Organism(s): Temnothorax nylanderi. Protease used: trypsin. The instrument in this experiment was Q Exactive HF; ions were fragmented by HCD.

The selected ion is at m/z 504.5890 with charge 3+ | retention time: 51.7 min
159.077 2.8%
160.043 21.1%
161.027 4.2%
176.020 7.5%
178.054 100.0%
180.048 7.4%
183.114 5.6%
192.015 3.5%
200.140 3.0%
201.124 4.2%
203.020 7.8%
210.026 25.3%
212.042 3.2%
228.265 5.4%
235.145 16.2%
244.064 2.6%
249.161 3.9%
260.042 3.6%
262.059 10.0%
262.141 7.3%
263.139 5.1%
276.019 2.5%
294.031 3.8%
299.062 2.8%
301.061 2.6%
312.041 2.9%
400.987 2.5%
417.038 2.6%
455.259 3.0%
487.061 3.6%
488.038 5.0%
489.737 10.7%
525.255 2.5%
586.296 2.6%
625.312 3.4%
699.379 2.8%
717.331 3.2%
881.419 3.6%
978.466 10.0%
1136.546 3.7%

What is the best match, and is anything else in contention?
VYLSAPSNRFDDK (confident)

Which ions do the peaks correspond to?
235.145 = a2, 262.141 = y2, 263.139 = b2, 489.737 = y8++, 525.255 = y9++, 625.312 = y11++, 881.419 = y7, 978.466 = y8, 1136.546 = y10

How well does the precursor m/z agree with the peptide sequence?
Against the calculated m/z of 504.5878, the error is +2.4 ppm.